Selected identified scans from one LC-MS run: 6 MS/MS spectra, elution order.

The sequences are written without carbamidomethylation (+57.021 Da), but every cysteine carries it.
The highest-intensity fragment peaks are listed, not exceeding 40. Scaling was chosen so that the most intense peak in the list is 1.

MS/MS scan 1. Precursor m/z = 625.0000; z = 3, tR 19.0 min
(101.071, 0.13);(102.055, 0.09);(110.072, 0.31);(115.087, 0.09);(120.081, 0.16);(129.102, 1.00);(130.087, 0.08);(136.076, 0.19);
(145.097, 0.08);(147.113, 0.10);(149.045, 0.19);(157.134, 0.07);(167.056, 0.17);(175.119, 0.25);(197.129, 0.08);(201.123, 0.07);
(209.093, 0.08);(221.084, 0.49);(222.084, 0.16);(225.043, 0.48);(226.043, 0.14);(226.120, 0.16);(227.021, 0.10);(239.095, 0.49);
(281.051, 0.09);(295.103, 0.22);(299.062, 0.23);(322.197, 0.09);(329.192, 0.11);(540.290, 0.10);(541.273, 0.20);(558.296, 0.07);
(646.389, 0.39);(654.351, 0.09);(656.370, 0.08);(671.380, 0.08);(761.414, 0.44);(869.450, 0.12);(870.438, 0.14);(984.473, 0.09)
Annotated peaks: 175.119 -> y1 +R, 646.389 -> y6, 761.414 -> y7 +D, 329.192 -> b3 +TAR, 541.273 -> b5 +PN[Deamidated], 654.351 -> b6 +I, 870.438 -> b8 +TD, 984.473 -> b9 +N, 145.097 -> a2
Peptide matches:
1) TARPN[Deamidated]ITDNKDGTITVR	probable
2) TARPNITDN[Deamidated]KDGTITVR	unlikely

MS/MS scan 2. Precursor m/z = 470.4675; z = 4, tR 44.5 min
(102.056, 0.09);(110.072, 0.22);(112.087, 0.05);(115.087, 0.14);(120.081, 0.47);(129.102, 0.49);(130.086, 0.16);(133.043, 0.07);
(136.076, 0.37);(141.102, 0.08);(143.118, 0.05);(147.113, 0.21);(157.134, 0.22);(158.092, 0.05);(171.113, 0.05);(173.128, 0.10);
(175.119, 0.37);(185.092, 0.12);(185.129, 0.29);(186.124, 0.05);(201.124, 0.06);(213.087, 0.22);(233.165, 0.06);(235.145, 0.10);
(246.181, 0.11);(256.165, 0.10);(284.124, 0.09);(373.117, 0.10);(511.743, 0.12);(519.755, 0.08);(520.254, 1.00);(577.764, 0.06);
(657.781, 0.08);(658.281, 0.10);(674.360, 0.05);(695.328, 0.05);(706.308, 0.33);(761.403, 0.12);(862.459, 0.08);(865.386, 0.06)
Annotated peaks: 175.119 -> y1 +R, 658.281 -> y4 +WCH, 520.254 -> y7(2+) +PQR, 577.764 -> y8(2+) +D, 657.781 -> y9(2+) +C, 706.308 -> y10(2+) +P, 185.129 -> b2 +LA, 256.165 -> b3 +A, 158.092 -> y1-NH3, 511.743 -> y7-NH3(2+), 695.328 -> b12-H2O(2+), 157.134 -> a2, 185.092 -> int(PD-CO), 213.087 -> int(PD), 284.124 -> int(APD), 373.117 -> int(DPC), 865.386 -> int(PQRWCH), 110.072 -> immonium H, 112.087 -> immonium R-NH3, 133.043 -> immonium C(cam)
Peptide matches:
1) LAAPDPCDPQRWCHR	confident

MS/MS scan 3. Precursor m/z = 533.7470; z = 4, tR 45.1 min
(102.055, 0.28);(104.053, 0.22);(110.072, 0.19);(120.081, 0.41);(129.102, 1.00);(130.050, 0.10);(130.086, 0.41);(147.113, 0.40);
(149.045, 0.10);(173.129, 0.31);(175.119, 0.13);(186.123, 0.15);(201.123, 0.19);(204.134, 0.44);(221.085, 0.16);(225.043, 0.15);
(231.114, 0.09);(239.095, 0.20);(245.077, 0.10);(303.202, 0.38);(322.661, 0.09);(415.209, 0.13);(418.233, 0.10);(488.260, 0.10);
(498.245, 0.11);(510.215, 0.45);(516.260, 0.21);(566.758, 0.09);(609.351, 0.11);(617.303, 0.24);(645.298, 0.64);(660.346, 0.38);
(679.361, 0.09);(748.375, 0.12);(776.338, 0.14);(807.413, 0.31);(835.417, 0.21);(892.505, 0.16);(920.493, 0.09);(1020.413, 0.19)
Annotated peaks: 147.113 -> y1 +K, 204.134 -> y2 +G, 303.202 -> y3 +V, 418.233 -> y4 +D, 748.375 -> y7 +SKD, 835.417 -> y8 +S, 129.102 -> y1-H2O, 130.086 -> y1-NH3, 186.123 -> y2-H2O, 415.209 -> b3-NH3, 516.260 -> b4-NH3, 645.298 -> b5-NH3, 322.661 -> b5-H2O(2+), 776.338 -> b6-NH3, 1020.413 -> b8-NH3, 510.215 -> b8-H2O(2+), 566.758 -> b9-H2O(2+), 245.077 -> int(ED), 102.055 -> immonium E, 104.053 -> immonium M, 120.081 -> immonium F
Peptide matches:
1) QFRTEMEDLM[Oxidation]SSKDDVGK	probable

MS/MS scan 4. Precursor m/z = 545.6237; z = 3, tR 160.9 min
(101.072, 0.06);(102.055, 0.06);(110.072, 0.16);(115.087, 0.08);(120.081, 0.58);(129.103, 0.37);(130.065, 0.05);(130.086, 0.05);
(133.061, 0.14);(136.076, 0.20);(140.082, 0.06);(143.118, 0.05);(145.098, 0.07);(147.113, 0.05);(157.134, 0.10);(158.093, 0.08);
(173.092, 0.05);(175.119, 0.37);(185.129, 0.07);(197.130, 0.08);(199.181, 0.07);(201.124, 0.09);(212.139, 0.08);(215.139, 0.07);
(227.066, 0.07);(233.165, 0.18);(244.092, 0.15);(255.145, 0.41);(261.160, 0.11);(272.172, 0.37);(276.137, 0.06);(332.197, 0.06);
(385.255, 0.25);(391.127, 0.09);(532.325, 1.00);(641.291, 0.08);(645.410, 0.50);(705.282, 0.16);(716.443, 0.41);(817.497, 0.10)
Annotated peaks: 175.119 -> y1 +R, 272.172 -> y2 +P, 385.255 -> y3 +L, 532.325 -> y4 +F, 645.410 -> y5 +L, 716.443 -> y6 +A, 817.497 -> y7 +T, 244.092 -> b2 +DQ, 391.127 -> b3 +M[Oxidation], 705.282 -> b6 +KAD, 158.093 -> y1-NH3, 255.145 -> y2-NH3, 227.066 -> b2-NH3, 641.291 -> b6-CH4SO, 145.098 -> int(TA-CO), 157.134 -> int(AL-CO), 173.092 -> int(TA), 185.129 -> int(AL), 197.130 -> int(LT-H2O), 215.139 -> int(LT), 233.165 -> int(LF-CO), 261.160 -> int(LF), 276.137 -> int(M[Oxidation]K), 332.197 -> int(ALF), 101.072 -> immonium Q, 120.081 -> immonium F
Peptide matches:
1) DQM[Oxidation]KADLTALFLPR	confident

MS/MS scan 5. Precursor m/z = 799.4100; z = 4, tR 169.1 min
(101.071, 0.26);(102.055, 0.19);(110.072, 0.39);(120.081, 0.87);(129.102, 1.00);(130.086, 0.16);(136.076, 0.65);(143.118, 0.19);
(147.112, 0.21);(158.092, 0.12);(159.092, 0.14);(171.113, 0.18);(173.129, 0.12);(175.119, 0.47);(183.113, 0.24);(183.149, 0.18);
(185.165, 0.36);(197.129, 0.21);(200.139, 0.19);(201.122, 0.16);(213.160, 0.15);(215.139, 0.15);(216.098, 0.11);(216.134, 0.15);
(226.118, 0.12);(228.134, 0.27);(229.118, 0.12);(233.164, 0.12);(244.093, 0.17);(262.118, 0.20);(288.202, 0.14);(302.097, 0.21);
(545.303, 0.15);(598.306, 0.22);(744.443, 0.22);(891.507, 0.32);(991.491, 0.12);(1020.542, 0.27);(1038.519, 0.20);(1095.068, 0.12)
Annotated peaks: 175.119 -> y1 +R, 545.303 -> y4 +ELQ, 744.443 -> y6 +AK, 891.507 -> y7 +F, 1020.542 -> y8 +E, 991.491 -> y16(2+), 228.134 -> b2 +LN, 158.092 -> y1-NH3, 598.306 -> b11-NH3(2+), 200.139 -> a2, 101.071 -> immonium Q, 102.055 -> immonium E, 120.081 -> immonium F, 136.076 -> immonium Y
Peptide matches:
1) LNQDQLDAVSKYQEVTNNLEFAKELQR via the M+1 peak	probable

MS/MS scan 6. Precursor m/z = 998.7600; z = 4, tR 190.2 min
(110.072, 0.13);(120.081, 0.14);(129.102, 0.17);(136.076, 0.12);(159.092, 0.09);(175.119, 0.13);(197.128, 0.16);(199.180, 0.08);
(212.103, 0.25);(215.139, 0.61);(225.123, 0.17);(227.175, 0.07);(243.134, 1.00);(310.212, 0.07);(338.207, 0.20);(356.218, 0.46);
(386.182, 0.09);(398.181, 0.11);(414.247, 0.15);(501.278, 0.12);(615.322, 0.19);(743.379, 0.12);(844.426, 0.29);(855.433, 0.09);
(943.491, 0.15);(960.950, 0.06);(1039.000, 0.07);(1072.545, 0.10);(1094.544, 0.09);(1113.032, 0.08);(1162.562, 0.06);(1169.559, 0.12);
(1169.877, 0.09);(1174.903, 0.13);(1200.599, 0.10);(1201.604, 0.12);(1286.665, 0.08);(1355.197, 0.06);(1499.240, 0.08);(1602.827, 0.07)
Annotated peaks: 175.119 -> y1 +R, 414.247 -> y4 +PAA, 501.278 -> y5 +S, 615.322 -> y6 +N, 743.379 -> y7 +Q, 844.426 -> y8 +T, 943.491 -> y9 +V, 1072.545 -> y10 +E, 1200.599 -> y11 +Q, 1602.827 -> y15, 1094.544 -> y20(2+), 1201.604 -> y22(2+) +TI, 1286.665 -> y24(2+) +GL, 1355.197 -> y25(2+) +H, 1499.240 -> y29(2+), 1174.903 -> y33(3+), 243.134 -> b2 +EL, 356.218 -> b3 +L, 225.123 -> b2-H2O, 338.207 -> b3-H2O, 215.139 -> a2, 199.180 -> int(LL-CO), 212.103 -> int(PN), 227.175 -> int(LL), 398.181 -> int(PNW), 110.072 -> immonium H, 120.081 -> immonium F, 159.092 -> immonium W
Peptide matches:
1) ELLLPNWQGSGSHGLTIAQRDDGVFVQEVTQNSPAAR via the M+1 peak	probable

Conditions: Sample source (organism): Homo sapiens. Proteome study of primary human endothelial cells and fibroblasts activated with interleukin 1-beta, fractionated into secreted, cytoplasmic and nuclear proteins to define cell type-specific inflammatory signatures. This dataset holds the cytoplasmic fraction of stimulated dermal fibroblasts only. Sample details: material: primary fibroblasts; treatment: interleukin 1-beta; extract: cytoplasmic fraction; method: Q Exactive, data-dependent, label-free. Proteins were cut into peptides with trypsin. Fragmented using HCD.